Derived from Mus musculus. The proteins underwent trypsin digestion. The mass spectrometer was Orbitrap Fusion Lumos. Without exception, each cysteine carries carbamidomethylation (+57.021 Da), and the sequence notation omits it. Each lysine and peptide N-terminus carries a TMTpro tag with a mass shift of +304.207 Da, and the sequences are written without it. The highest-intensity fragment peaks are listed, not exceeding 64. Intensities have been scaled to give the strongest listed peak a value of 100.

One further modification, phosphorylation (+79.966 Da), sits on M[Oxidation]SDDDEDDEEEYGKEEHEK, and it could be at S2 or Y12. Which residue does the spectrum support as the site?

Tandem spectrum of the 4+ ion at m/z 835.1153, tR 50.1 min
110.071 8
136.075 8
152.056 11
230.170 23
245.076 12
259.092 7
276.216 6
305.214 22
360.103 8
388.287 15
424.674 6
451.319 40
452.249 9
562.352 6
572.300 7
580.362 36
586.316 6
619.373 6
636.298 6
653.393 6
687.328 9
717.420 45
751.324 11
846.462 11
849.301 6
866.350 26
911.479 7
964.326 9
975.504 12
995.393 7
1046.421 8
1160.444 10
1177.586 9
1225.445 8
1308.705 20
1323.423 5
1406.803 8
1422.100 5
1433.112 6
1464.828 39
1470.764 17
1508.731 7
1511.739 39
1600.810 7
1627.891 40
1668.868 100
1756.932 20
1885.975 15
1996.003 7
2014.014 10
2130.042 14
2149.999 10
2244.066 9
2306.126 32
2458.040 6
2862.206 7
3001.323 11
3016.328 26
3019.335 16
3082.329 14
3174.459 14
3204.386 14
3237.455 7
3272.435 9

A fit to y8 at 1627.891, y9 at 1756.932 and y10 at 1885.975 is obtained with S2 and not with Y12. It is on S2, making the peptide M[Oxidation]S[Phospho]DDDEDDEEEYGKEEHEK.

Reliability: high, 99%
Annotated peaks: 451.319: y1, 580.362: y2, 717.420: y3, 846.462: y4, 975.504: y5, 1464.828: y7, 1627.891: y8, 1756.932: y9, 586.316: y9 3+, 1885.975: y10, 2130.042: y12, 452.249: b1, 849.301: b4, 964.326: b5, 1323.423: b8, 562.352: y2-H2O, 636.298: b3-H3PO4, 751.324: b4-H3PO4, 866.350: b5-H3PO4, 995.393: b6-H3PO4, 1225.445: b8-H3PO4, 245.076: DE internal, 259.092: EE internal, 360.103: DDE internal, 619.373: GKE internal, 653.393: YGK internal, 110.071: H immonium, 136.075: Y immonium, 305.214: whole tag